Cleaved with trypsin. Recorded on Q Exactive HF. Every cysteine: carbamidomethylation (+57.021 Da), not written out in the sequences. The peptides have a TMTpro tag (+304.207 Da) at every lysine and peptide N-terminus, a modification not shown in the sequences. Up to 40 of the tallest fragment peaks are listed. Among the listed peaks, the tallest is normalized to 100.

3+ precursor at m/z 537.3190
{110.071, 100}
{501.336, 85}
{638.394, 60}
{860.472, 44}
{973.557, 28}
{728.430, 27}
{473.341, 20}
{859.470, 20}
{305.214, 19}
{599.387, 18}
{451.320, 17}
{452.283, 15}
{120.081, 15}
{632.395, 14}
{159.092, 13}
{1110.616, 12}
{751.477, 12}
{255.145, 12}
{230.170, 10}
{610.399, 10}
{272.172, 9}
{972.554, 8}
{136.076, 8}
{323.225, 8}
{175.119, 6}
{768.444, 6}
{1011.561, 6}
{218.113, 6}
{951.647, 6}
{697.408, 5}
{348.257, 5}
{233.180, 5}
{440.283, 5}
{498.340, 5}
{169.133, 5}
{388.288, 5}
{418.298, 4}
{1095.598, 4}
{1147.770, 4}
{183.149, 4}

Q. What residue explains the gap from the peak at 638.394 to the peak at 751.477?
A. Subtraction gives 113.083, which matches the residue mass of leucine or isoleucine (L/I) (113.084).

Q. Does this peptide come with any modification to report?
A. Nope.

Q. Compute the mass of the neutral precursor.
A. Subtract 1.00728 from the m/z and multiply the result by 3: 1608.935 Da.

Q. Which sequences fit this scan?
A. PVHLMETLLPR (99%)

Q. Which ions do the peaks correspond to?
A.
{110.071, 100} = imm H
{501.336, 85} = b2
{638.394, 60} = b3
{860.472, 44} = ?
{973.557, 28} = ?
{728.430, 27} = y6
{473.341, 20} = a2
{859.470, 20} = y7
{305.214, 19} = whole tag
{599.387, 18} = y5
{451.320, 17} = ?
{452.283, 15} = ?
{120.081, 15} = ?
{632.395, 14} = ?
{159.092, 13} = ?
{1110.616, 12} = ?
{751.477, 12} = b4
{255.145, 12} = y2-NH3
{230.170, 10} = ?
{610.399, 10} = a3
{272.172, 9} = y2
{972.554, 8} = y8
{136.076, 8} = ?
{323.225, 8} = ?
{175.119, 6} = y1
{768.444, 6} = ?
{1011.561, 6} = b6
{218.113, 6} = ?
{951.647, 6} = ?
{697.408, 5} = ?
{348.257, 5} = ?
{233.180, 5} = ?
{440.283, 5} = ?
{498.340, 5} = y4
{169.133, 5} = ?
{388.288, 5} = ?
{418.298, 4} = ?
{1095.598, 4} = ?
{1147.770, 4} = ?
{183.149, 4} = ?

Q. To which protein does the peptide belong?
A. Glycogen phosphorylase, muscle form (Pygm, P09812), residues 389 to 399.

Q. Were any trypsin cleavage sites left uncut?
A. No site was missed.

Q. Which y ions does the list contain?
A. y1, y2, y4, y5, y6, y7 and y8.

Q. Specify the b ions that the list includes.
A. b2, b3, b4 and b6.